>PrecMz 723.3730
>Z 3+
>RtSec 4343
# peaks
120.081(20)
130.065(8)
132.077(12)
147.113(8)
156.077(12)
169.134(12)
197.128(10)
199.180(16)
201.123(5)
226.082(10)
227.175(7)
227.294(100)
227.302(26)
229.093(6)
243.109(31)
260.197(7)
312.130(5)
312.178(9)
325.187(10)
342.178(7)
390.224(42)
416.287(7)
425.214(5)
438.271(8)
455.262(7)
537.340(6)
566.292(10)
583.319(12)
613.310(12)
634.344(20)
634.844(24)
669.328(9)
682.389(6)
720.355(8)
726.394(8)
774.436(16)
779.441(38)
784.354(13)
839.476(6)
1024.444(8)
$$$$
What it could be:
1) ILNTFHIPSFTIDFVEM(ox)K | 85%
Molecular formula: C102H154N22O28S; Calculated monoisotopic mass: 2167.1024 Da; Mass error: -2.4 ppm; Bonds covered: 6 of 17; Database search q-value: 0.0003
Labelled peaks: 147.113 [y1] | 669.328 [y5] | 784.354 [y6] | 227.175 [b2] | 726.394 [b6] | 839.476 [b7] | 720.355 [y6-CH4SO] | 199.180 [a2] | 120.081 [imm. F]

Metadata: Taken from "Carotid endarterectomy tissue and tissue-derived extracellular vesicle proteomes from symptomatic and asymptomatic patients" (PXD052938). The origin of the sample is Homo sapiens. The protease here was trypsin. Spectra from Orbitrap Exploris 480, fragmentation method HCD.